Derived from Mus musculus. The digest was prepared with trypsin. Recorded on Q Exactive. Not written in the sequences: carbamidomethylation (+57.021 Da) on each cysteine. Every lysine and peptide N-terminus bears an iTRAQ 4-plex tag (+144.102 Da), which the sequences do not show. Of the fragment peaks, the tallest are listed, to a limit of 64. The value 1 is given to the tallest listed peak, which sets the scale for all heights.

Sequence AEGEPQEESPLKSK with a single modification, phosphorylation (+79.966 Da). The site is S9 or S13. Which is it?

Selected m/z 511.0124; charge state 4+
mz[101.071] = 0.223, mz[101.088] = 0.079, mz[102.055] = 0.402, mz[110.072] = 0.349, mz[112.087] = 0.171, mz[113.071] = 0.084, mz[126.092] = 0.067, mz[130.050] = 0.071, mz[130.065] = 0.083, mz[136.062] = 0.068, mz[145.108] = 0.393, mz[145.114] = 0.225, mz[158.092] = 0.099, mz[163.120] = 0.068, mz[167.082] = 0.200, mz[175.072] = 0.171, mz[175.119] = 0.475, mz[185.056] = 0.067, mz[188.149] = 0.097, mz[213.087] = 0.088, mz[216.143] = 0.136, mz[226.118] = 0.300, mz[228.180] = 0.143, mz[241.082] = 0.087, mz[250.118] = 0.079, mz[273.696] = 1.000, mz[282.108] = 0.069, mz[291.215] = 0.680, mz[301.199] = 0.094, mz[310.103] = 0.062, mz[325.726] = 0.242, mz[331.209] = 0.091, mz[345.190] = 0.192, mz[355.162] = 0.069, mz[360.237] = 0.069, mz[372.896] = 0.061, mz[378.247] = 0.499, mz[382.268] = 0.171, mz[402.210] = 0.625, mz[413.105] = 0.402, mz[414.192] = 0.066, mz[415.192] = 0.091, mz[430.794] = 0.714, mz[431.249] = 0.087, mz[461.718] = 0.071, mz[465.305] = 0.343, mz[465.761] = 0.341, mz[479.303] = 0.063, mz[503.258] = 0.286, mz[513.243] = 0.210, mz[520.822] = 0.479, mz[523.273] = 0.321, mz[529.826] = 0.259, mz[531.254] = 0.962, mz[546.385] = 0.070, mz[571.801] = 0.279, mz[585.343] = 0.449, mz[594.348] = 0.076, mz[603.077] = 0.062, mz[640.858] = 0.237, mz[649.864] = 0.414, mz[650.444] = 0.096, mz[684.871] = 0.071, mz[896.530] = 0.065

The modified residue is S9: AEGEPQEES[Phospho]PLKSK. y3++ at 325.726, y2 at 378.247 and y5++ at 430.794 can be explained by S9 but not by S13.

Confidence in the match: very high
Fragment ions: [(101.071, "Imm-Q"), (102.055, "Imm-E"), (145.108, "cleaved tag"), (188.149, "a1"), (216.143, "b1"), (291.215, "y1"), (325.726, "y3++"), (345.190, "b2"), (355.162, "internal EPQ"), (360.237, "y2-H2O"), (378.247, "y2"), (382.268, "y4++"), (402.210, "b3"), (430.794, "y5++"), (465.305, "y6-H3PO4++"), (503.258, "a4"), (513.243, "b4-H2O"), (529.826, "y7-H3PO4++"), (531.254, "b4"), (594.348, "y8-H3PO4++"), (650.444, "y3")]